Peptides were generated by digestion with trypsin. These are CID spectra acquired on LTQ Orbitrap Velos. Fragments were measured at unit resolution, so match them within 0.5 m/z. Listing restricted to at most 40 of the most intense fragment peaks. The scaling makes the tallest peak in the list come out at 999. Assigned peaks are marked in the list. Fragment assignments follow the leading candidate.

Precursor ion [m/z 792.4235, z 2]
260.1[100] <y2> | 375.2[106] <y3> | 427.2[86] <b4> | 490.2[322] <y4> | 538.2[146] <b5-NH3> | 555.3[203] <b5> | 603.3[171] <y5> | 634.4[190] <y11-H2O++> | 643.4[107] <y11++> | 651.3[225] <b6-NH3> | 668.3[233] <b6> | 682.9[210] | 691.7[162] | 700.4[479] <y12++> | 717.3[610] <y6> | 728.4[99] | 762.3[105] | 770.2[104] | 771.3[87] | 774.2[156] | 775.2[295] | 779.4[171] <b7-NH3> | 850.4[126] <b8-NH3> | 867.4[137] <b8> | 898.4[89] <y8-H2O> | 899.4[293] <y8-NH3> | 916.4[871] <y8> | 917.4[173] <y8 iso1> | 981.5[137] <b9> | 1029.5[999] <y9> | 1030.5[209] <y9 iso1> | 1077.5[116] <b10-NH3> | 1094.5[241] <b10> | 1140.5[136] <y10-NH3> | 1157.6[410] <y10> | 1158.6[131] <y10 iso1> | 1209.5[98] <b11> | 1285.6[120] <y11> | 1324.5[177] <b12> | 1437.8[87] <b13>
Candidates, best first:
1) LANQQLQANIDDLK, probability 99%
Mods: none
Mass error: +0.6 ppm
Bond coverage: 11 of 13
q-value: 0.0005
Residues the ladder does not order: L1-A2, Q7-A8